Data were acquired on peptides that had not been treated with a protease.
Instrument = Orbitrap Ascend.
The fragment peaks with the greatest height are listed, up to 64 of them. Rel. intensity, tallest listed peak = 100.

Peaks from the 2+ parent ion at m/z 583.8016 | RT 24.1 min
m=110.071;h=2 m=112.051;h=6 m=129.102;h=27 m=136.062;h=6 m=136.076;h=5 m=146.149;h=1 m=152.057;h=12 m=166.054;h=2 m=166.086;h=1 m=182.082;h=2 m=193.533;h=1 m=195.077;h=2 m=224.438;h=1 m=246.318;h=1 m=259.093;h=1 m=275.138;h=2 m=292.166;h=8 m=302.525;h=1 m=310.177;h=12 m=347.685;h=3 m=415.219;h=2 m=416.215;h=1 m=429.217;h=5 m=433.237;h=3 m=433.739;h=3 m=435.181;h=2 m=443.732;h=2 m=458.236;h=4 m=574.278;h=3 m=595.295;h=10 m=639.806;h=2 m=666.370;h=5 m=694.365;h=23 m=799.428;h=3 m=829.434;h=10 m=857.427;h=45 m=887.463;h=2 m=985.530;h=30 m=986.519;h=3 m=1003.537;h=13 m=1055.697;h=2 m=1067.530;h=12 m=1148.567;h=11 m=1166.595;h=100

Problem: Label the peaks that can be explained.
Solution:
m/z 182.082: y1
m/z 310.177: y2
m/z 433.237: y6²⁺
m/z 1067.530: y8
m/z 458.236: b4
m/z 595.295: b5
m/z 694.365: b6
m/z 347.685: b6²⁺
m/z 857.427: b7
m/z 429.217: b7²⁺
m/z 985.530: b8
m/z 292.166: y2-H2O
m/z 666.370: a6
m/z 829.434: a7
m/z 1166.595: parent
m/z 110.071: immonium H
m/z 136.076: immonium Y

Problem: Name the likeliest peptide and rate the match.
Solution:
1. VSDRHVYKY	0.99

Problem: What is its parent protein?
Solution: Zinc finger homeobox protein 3 (ZFHX3, Q15911), residues 1393 to 1401; number of other genes with the same peptide: 1.

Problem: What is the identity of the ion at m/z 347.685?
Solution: m/z: 347.685 | Ion: b6²⁺ | Description: the first 6 residues (VSDRHV), charge 2+

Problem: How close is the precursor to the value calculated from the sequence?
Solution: From the calculated m/z, 583.8013, an error of +0.5 ppm follows.